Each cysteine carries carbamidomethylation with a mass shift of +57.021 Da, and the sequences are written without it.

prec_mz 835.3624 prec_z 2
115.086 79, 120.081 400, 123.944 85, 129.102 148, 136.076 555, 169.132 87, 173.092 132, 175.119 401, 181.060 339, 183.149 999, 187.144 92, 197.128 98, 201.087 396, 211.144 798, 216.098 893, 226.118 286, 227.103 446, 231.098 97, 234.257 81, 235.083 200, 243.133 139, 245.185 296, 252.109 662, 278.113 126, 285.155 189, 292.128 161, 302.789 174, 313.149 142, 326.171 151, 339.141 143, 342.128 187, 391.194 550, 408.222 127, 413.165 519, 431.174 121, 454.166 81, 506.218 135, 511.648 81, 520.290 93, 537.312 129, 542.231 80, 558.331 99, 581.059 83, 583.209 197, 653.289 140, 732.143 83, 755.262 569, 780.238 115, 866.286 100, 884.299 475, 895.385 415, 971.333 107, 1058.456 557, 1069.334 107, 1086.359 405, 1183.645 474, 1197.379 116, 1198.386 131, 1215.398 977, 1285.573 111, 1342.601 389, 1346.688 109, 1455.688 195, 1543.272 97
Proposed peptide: NHSDEGDESDEPILL, 0.99
Mods: none; Calculated mass: 1668.7115 Da; Mass error: -0.7 ppm; Share of listed intensity explained: 28%; Source protein: Prefoldin subunit 3 (PAC10, P48363); Protein positions: 81-95; Measured neutral mass: 1668.710 Da; Stretches of unproven order: N1-H2, G6-D7, P12-I13
Fragment matches:
- b2-NH3, 235.083
- y2, 245.185
- b2, 252.109
- b3, 339.141
- int. DEP, 342.128
- b4, 454.166
- b5, 583.209
- b7, 755.262
- b8-H2O, 866.286
- b8, 884.299
- b9, 971.333
- b10-NH3, 1069.334
- b10, 1086.359
- b11-H2O, 1197.379
- b11-NH3, 1198.386
- b11, 1215.398

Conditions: Taxonomy: Saccharomyces cerevisiae. Cells lysed by sonication in ProteaseMAX, reduced, alkylated, trypsin digested, desalted on Oasis HLB. Nano LC C18 (120 min gradient) on Q Exactive HF, DDA top 15. Experimental condition: medium: YPD. Proteolysis was carried out with trypsin. The mass spectrometer used for acquisition was Q Exactive HF.